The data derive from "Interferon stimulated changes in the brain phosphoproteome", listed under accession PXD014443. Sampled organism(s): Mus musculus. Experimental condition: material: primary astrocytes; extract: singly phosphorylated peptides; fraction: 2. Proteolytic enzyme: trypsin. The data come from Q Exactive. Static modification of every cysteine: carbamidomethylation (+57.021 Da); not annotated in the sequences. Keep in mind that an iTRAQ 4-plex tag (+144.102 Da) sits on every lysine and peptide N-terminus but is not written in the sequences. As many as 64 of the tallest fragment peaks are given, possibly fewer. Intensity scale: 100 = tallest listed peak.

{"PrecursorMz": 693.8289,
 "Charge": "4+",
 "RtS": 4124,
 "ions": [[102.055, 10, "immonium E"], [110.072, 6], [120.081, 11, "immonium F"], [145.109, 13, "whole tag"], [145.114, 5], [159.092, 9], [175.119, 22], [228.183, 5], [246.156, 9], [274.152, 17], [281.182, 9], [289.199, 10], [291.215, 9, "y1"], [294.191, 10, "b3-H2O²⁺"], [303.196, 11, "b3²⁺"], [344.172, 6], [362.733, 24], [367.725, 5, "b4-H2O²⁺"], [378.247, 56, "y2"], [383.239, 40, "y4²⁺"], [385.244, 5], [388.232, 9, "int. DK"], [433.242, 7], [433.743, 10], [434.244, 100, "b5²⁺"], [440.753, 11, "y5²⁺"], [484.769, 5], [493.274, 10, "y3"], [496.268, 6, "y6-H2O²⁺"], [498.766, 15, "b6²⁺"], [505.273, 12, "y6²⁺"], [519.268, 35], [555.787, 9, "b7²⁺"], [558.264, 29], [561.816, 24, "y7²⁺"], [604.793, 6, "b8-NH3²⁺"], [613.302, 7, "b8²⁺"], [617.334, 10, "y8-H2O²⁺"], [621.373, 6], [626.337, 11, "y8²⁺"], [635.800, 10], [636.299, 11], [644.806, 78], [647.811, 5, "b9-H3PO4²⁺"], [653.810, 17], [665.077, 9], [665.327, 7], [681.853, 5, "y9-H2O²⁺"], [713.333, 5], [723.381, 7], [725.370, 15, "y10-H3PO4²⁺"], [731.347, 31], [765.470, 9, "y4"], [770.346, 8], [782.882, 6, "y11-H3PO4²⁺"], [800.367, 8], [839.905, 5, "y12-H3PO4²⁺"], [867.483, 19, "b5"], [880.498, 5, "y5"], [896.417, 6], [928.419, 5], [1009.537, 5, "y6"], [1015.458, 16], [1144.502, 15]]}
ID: KTSFDENDS[Phospho]EELEDKDSK (confidence 99%)
Mods: phosphorylation on S9
Monoisotopic mass: 2771.2874 Da
Error: -0.3 ppm
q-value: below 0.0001
From protein: Eukaryotic translation initiation factor 5B (Eif5b, Q05D44)
Position in protein: 106-123
Observed mass: 2771.286 Da
Residues whose order the peaks leave open: K1-S3, F4-D5, S9-E10